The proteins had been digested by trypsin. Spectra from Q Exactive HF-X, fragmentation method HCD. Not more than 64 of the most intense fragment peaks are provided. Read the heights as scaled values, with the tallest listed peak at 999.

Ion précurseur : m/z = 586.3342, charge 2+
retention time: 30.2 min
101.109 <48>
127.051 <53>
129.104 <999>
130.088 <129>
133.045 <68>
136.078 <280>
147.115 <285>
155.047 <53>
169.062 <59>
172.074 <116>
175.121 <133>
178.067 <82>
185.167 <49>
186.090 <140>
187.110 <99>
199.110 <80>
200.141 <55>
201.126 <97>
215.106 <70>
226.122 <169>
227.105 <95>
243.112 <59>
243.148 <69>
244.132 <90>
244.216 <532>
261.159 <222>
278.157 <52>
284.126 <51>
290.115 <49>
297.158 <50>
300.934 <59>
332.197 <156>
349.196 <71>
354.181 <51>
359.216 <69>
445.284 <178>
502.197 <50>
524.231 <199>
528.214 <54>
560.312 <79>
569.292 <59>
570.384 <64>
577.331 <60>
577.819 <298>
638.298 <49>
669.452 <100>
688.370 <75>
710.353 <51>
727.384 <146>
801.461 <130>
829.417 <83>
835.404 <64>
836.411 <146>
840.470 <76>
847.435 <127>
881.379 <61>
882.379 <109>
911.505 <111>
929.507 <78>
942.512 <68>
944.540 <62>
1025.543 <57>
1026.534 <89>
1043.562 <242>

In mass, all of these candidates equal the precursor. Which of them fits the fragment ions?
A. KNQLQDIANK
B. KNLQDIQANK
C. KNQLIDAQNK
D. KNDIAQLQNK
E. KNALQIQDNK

Final answer: A, KNQLQDIANK. b and y ions with a match: 13 for A, 10 for B, 9 for C, 7 for D and 7 for E.

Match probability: 0.99
Peak labels:
y1 147.12
y2 261.16
y3 332.20
y4 445.28
y5 560.31
y6 688.37
y7 801.46
y9 1043.56
b2 243.15
b6 727.38
b7 840.47
b8 911.51
b9 1025.54
y1-H2O 129.10
y1-NH3 130.09
y2-NH3 244.13
y9-NH3 1026.53
b2-NH3 226.12
b3-NH3 354.18
b6-NH3 710.35
a1 101.11
precursor-H2O²⁺ 577.33
precursor-NH3²⁺ 577.82